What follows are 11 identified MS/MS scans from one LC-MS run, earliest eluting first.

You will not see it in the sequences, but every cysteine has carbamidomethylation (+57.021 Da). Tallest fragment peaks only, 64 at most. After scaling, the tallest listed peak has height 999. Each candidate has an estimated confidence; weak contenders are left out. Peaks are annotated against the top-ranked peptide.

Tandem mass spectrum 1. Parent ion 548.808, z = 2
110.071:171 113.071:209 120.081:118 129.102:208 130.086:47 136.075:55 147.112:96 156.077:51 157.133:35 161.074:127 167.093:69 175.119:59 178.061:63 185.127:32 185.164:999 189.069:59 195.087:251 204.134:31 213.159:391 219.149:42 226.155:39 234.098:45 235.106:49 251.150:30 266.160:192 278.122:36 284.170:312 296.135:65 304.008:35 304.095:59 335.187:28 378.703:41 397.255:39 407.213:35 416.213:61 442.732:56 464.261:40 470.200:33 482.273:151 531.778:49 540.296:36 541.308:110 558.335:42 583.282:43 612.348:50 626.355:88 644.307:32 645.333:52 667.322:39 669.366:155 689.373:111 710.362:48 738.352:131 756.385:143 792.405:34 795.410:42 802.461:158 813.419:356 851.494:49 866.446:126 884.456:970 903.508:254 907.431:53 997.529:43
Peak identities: imm. H (110.071), y(1)-H2O (129.102), y(1)-NH3 (130.086), y(1) (147.112), int IA-CO (157.133), int IA (185.127), a(2) (185.164), b(2) (213.159), int IH (251.150), y(2)-H2O (266.160), y(2) (284.170), y(7)^2 (335.187), y(8)^2 (378.703), y(3) (397.255), y(9)^2 (407.213), y(10)^2 (442.732), parent-NH3^2 (540.296), y(5) (541.308), y(6) (612.348), y(7) (669.366), y(9)-H2O (795.410), y(9) (813.419), y(10)-H2O (866.446), y(10) (884.456)
Peptide matches:
  VIAGSGAGSIHK: almost certain, 99%

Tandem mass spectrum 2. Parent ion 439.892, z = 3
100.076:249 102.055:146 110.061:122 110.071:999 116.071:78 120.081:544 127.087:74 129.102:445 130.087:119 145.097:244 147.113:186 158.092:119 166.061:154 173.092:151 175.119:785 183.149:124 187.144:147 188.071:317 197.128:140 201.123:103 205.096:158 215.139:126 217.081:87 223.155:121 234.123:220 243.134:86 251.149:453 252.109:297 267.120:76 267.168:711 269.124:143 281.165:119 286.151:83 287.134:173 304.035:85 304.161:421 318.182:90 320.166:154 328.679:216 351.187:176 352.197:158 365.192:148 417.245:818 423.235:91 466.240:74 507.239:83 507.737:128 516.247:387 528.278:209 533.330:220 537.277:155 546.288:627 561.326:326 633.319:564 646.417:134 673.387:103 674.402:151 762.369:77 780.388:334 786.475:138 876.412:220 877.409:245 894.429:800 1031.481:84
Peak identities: imm. E (102.055), imm. H (110.071), imm. F (120.081), a(2) (145.097), y(1)-NH3 (158.092), b(2) (173.092), y(1) (175.119), int TL-CO (187.144), int TL-H2O (197.128), int TL (215.139), int SE (217.081), int LH-CO (223.155), int EI (243.134), int LH (251.149), int HN (252.109), y(2)-H2O (286.151), y(2)-NH3 (287.134), y(2) (304.161), int TLH (352.197), int LHN (365.192), y(3) (417.245), b(4) (423.235), int TLHN (466.240), y(8)-H2O^2 (507.239), y(8)-NH3^2 (507.737), y(8)^2 (516.247), y(4)-H2O (528.278), b(5) (537.277), y(4) (546.288), y(5) (633.319), y(6)-H2O (762.369), y(6) (780.388), y(7)-H2O (876.412), y(7)-NH3 (877.409), y(7) (894.429), y(8) (1031.481)
Peptide matches:
  ATLHNFSEIER picked at isotope +1: almost certain, 99%

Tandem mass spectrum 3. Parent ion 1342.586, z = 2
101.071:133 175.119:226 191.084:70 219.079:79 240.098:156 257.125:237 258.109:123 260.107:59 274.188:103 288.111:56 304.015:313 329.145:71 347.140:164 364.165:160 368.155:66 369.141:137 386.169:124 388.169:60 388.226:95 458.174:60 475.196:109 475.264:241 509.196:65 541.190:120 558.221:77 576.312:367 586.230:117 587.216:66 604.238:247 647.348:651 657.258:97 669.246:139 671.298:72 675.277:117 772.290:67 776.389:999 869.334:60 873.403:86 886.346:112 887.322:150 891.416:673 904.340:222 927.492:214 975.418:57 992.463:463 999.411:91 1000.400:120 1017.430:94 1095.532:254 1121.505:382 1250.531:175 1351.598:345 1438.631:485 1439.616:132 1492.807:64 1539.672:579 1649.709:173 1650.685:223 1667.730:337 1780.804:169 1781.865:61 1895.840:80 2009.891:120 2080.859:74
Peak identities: imm. Q (101.071), y(1) (175.119), a(2) (191.084), b(2) (219.079), int QE-H2O (240.098), int QQ (257.125), int QE (258.109), int MQ (260.107), y(2) (274.188), int QEA (329.145), b(3) (347.140), int QQE-H2O (368.155), int QQE (386.169), y(3) (388.226), b(4)-NH3 (458.174), b(4) (475.196), y(4) (475.264), y(5) (576.312), b(5)-H2O (586.230), b(5)-NH3 (587.216), b(5) (604.238), y(6) (647.348), b(6)-H2O (657.258), b(6) (675.277), b(7)-NH3 (772.290), y(7) (776.389), y(8)-H2O (873.403), b(8)-H2O (886.346), b(8)-NH3 (887.322), y(8) (891.416), b(8) (904.340), y(9) (992.463), b(9)-H2O (999.411), b(9)-NH3 (1000.400), b(9) (1017.430), y(10) (1121.505), y(12) (1351.598), y(13) (1438.631), y(14) (1539.672), y(15)-H2O (1649.709), y(15) (1667.730), y(16) (1780.804), y(17) (1895.840), y(18) (2009.891)
Peptide matches:
  SMQQEANDIQTSTEETN[Deamidated]EATSNVR: almost certain, 99%

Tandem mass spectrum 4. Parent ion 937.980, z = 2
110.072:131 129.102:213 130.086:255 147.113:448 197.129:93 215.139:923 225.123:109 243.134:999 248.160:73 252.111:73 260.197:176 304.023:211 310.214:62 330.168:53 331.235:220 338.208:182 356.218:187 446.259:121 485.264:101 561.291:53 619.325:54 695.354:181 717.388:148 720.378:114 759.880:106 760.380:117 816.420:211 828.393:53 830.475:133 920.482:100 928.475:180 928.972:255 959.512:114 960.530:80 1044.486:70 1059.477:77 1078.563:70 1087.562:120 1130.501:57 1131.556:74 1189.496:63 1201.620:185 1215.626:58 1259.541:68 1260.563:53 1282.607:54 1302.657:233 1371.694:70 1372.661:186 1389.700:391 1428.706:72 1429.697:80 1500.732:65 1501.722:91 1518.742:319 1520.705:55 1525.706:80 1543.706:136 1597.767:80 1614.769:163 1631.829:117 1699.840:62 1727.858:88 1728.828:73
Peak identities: y(1)-H2O (129.102), y(1)-NH3 (130.086), y(1) (147.113), a(2) (215.139), b(2)-H2O (225.123), b(2) (243.134), y(2) (260.197), int IES (330.168), y(3) (331.235), b(3)-H2O (338.208), b(3) (356.218), y(4) (446.259), b(4) (485.264), y(5) (561.291), y(12)^2 (695.354), y(6) (717.388), y(13)^2 (759.880), y(13)^2 isotope (760.380), y(14)^2 (816.420), y(7) (830.475), parent-H2O^2 (928.475), parent-NH3^2 (928.972), y(8) (959.512), b(9) (1044.486), y(9) (1087.562), y(10) (1201.620), y(11) (1302.657), y(12)-H2O (1371.694), y(12)-NH3 (1372.661), y(12) (1389.700), b(12) (1428.706), y(13)-H2O (1500.732), y(13)-NH3 (1501.722), y(13) (1518.742), b(13)-H2O (1525.706), b(13) (1543.706), b(14) (1614.769), y(14) (1631.829), b(15) (1727.858)
Peptide matches:
  EIIESTNQEIRDDAIK picked at isotope +1: almost certain, 99%

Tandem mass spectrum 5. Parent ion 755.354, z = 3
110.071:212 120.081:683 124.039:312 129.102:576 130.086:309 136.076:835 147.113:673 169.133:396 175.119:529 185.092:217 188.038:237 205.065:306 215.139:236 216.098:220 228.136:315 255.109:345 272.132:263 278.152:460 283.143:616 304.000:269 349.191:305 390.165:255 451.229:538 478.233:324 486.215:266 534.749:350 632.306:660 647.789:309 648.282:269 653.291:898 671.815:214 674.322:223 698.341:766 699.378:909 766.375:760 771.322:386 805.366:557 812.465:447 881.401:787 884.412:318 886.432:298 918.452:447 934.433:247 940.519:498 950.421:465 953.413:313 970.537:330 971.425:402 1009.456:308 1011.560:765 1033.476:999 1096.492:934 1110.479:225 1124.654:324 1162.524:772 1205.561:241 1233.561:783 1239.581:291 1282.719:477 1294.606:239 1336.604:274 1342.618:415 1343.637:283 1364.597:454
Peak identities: imm. H (110.071), imm. F (120.081), imm. Y (136.076), y(1) (175.119), a(2) (283.143), y(3) (451.229), b(9)^2 (534.749), y(5) (653.291), y(6) (766.375), b(6) (771.322), y(7) (881.401), b(7) (884.412), y(8) (1009.456), y(9) (1096.492)
Peptide matches:
  FYGEHHISPVSQDISDFER picked at isotope +1: almost certain, 99%

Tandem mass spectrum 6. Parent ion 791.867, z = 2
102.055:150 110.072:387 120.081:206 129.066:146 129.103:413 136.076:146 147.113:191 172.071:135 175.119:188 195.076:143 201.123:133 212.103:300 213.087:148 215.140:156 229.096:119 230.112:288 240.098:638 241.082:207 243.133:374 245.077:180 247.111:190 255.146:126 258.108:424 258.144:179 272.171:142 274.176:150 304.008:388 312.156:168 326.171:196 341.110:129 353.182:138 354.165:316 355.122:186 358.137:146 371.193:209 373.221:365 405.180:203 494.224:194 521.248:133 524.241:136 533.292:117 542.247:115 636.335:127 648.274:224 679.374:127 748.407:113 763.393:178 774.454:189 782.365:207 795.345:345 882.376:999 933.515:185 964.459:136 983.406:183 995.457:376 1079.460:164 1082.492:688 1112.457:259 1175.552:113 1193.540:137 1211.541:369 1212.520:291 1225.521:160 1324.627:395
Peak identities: imm. E (102.055), imm. F (120.081), y(1) (175.119), int SL (201.123), int EL-CO (215.140), a(2) (230.112), b(2)-H2O (240.098), b(2)-NH3 (241.082), int EL (243.133), y(2)-NH3 (255.146), b(2) (258.108), y(2) (272.171), b(3)-H2O (353.182), b(3)-NH3 (354.165), b(3) (371.193), y(3) (373.221), y(5) (648.274), parent-H2O^2 (782.365), y(6) (795.345), y(7) (882.376), y(8) (995.457), y(9) (1082.492), y(10)-H2O (1193.540), y(10) (1211.541), y(11) (1324.627)
Peptide matches:
  QELESLSFCDTPR picked at isotope +1: almost certain, 99%

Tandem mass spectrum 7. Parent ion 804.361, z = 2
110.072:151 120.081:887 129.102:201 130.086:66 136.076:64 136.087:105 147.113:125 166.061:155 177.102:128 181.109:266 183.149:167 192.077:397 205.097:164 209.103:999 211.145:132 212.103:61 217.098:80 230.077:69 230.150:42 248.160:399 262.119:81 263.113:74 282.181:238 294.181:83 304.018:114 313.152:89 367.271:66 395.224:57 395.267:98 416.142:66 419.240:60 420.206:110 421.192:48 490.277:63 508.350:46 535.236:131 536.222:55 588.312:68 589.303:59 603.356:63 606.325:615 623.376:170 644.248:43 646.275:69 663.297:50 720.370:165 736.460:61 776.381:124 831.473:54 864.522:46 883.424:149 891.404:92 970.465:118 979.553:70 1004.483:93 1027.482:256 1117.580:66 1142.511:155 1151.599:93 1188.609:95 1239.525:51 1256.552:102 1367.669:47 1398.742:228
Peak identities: imm. F (120.081), y(1)-H2O (129.102), y(1)-NH3 (130.086), imm. Y (136.076), y(1) (147.113), a(2) (177.102), b(2) (205.097), y(2) (294.181), int PNT (313.152), y(3) (395.224), y(5)-H2O (588.312), y(5)-NH3 (589.303), y(5) (606.325), y(6) (720.370), y(7) (883.424), y(8) (970.465), y(9) (1027.482), y(10) (1142.511), y(11)-NH3 (1239.525), y(11) (1256.552)
Peptide matches:
  FGFNN[Deamidated]GSYNPNTFK: almost certain, 99%

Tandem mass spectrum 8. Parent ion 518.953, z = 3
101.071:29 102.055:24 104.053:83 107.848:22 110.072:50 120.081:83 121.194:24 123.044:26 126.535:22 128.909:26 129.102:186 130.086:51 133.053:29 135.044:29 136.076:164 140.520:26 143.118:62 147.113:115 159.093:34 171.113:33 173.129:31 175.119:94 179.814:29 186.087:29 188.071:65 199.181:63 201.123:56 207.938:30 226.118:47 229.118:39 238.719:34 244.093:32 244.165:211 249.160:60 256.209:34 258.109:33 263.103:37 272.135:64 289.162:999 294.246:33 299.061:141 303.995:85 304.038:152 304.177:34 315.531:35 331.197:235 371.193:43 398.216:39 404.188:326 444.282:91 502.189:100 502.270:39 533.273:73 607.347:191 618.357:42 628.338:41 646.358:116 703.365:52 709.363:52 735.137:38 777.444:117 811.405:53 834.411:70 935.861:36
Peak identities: imm. Q (101.071), imm. E (102.055), imm. M (104.053), imm. F (120.081), y(1)-H2O (129.102), y(1)-NH3 (130.086), imm. Y (136.076), y(1) (147.113), y(2) (244.165), y(5)^2 (304.177), y(3) (331.197), int QEL (371.193), y(4) (444.282), b(4) (533.273), y(5) (607.347), a(5) (618.357), b(5)-H2O (628.338), b(5) (646.358), y(7) (777.444), b(7) (834.411)
Peptide matches:
  KFQELMGIYISPK picked at isotope +1: almost certain, 99%

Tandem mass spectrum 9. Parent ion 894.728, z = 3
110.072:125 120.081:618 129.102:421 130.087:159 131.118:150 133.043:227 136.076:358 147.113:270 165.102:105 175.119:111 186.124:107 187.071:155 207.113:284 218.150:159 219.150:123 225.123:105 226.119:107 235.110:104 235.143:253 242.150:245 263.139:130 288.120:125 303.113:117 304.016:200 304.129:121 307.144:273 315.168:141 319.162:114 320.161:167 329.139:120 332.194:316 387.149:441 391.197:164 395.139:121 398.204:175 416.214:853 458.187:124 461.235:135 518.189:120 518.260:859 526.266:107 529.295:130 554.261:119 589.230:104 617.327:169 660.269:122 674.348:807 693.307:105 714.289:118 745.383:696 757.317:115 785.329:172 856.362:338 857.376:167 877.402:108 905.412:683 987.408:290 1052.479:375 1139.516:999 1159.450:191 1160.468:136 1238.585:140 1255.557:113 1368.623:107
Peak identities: imm. F (120.081), y(1)-H2O (129.102), y(1)-NH3 (130.087), imm. C(cam) (133.043), imm. Y (136.076), y(1) (147.113), int DA (187.071), int AY-CO (207.113), y(2) (218.150), int AY (235.110), a(2) (235.143), b(2) (263.139), int CAA (303.113), y(3)-NH3 (315.168), b(3) (320.161), y(3) (332.194), int N[Deamidated]GVD (387.149), b(4) (391.197), int AYC (395.139), y(4) (461.235), y(5) (518.260), a(5) (526.266), b(5) (554.261), y(6) (617.327), y(7) (674.348), b(6) (714.289), y(8) (745.383), b(7) (785.329), b(8) (856.362), y(9) (905.412), b(9) (987.408), y(10) (1052.479), y(11) (1139.516), b(11) (1159.450), y(12) (1238.585)
Peptide matches:
  YVGAYCAAMN[Deamidated]GVDAVSFCAGVGENAK: highly likely, 95%

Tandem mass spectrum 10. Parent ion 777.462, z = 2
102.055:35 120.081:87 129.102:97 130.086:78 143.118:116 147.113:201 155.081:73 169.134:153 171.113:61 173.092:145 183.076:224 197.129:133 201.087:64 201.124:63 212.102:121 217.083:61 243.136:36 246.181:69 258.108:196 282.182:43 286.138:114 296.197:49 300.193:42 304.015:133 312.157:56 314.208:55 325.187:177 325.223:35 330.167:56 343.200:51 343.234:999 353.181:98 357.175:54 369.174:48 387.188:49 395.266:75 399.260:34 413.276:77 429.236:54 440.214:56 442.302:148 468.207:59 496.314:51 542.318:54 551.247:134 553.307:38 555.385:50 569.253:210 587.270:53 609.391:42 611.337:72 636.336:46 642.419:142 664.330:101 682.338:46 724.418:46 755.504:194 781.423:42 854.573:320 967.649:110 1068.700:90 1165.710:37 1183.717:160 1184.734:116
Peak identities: a(1) (102.055), y(1)-H2O (129.102), y(1)-NH3 (130.086), int GL-CO (143.118), y(1) (147.113), int VP-CO (169.134), int GL (171.113), a(2) (173.092), b(2)-H2O (183.076), int VP (197.129), b(2) (201.087), int LS (201.124), int N[Deamidated]T (217.083), y(2) (246.181), b(3) (258.108), int VLS-H2O (282.182), int GLN[Deamidated] (286.138), int VPV (296.197), int VLS (300.193), int LN[Deamidated]T-H2O (312.157), int TIV (314.208), y(3)-H2O (325.223), int LN[Deamidated]T (330.167), y(3) (343.234), b(4)-H2O (353.181), int AGLN[Deamidated] (357.175), int GLN[Deamidated]T (387.188), int IVLS (413.276), int N[Deamidated]TIV (429.236), y(4) (442.302), b(5)-H2O (468.207), y(5) (555.385), b(6)-H2O (569.253), b(6) (587.270), y(6) (642.419), b(7)-H2O (682.338), y(7) (755.504), y(8) (854.573), y(9) (967.649), y(10) (1068.700), y(11)-H2O (1165.710)
Peptide matches:
  EAGLN[Deamidated]TIVLSLVPVK: almost certain, 99%

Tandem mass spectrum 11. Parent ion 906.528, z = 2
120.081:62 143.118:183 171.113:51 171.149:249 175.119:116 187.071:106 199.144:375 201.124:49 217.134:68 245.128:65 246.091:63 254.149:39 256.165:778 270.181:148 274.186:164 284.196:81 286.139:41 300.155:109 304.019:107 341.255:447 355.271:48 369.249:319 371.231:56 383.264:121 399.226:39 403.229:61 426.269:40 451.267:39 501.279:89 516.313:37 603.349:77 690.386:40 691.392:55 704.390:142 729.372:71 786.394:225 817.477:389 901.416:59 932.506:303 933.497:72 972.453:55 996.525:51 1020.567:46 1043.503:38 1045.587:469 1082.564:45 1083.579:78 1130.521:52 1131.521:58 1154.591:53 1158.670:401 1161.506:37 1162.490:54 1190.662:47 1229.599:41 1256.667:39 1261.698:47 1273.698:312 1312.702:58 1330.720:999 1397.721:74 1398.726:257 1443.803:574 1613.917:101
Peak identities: int GI-CO (143.118), int GI (171.113), a(2) (171.149), y(1) (175.119), b(2) (199.144), int SI (201.124), b(3) (256.165), int VGI (270.181), y(2) (274.186), int GII (284.196), int IGN[Deamidated] (286.139), a(4) (341.255), b(4) (369.249), int VGII (383.264), int IIGN[Deamidated] (399.226), y(3) (403.229), y(4) (516.313), y(5) (603.349), y(6) (704.390), y(7) (817.477), y(8) (932.506), y(9) (1045.587), y(10) (1158.670), y(11)-NH3 (1256.667), y(11) (1273.698), y(12)-H2O (1312.702), y(12) (1330.720), y(13) (1443.803), y(15) (1613.917)
Peptide matches:
  VVGIIGN[Deamidated]LLDLTSIEVR: almost certain, 99%

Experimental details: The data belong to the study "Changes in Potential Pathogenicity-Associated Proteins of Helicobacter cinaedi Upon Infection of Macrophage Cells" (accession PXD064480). Sample: Helicobacter cinaedi CCUG 18818 = ATCC BAA-847. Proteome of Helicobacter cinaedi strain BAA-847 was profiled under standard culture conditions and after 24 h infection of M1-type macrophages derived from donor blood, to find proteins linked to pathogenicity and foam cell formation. Sample details: strain: ATCC BAA-847. The sample was digested using trypsin. The peptides were measured on Q Exactive HF.